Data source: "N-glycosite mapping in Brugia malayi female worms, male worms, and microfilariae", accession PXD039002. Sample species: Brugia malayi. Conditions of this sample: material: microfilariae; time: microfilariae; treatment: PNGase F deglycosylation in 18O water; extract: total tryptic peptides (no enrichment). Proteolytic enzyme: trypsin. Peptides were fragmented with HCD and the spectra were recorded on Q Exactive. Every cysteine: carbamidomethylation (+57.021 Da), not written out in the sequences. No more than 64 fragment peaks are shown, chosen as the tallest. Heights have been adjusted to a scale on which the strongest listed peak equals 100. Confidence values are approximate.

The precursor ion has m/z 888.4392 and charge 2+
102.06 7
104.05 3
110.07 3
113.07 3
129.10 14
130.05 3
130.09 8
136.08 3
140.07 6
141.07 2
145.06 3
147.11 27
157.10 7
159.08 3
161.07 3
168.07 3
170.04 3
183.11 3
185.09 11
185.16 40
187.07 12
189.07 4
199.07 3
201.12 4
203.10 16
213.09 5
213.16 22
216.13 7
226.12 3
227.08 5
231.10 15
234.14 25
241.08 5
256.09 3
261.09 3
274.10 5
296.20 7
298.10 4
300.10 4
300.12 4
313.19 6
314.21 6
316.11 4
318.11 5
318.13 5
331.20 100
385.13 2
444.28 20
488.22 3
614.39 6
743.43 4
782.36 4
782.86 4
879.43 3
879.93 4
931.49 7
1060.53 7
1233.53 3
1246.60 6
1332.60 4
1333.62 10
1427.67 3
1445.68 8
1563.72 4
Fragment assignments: imm E at 102.06, imm M at 104.05, y1-H2O at 129.10, y1-NH3 at 130.09, internal-SG at 145.06, y1 at 147.11, internal-PS-CO at 157.10, internal-GE-CO at 159.08, internal-GM-CO at 161.07, internal-VT-H2O at 183.11, internal-PS at 185.09, a2 at 185.16, internal-GE at 187.07, internal-GM at 189.07, internal-VT at 201.12, internal-TE-CO at 203.10, internal-TE-H2O at 213.09, b2 at 213.16, y2-H2O at 216.13, internal-TE at 231.10, y2 at 234.14, internal-ESG-H2O at 256.09, internal-ME at 261.09, internal-ESG at 274.10, b3-H2O at 296.20, internal-GEE-H2O at 298.10, internal-EGM-H2O at 300.10, internal-TES-H2O at 300.12, y3-H2O at 313.19, b3 at 314.21, internal-GEE at 316.11, internal-EGM at 318.11, internal-TES at 318.13, y3 at 331.20, y4 at 444.28, y6 at 614.39, y7 at 743.43, y15++ at 782.36, y15++ M+1 at 782.86, precursor-H2O++ at 879.43, precursor-NH3++ at 879.93, y9 at 931.49, y10 at 1060.53, y12 at 1246.60, b13 at 1332.60, y13 at 1333.62, b14-H2O at 1427.67, b14 at 1445.68, y15 at 1563.72
Suggested sequence: LVTESGEEGMEGIIPSK
ID confidence: high
Modified residues: none | Calculated mass: 1774.8659 Da | Error: -1.1 ppm | Explained intensity: 91% | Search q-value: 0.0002 | Observed mass: 1774.864 Da | Residues the ladder does not order: L1-V2, G6-E7, G9-M10, G12-I13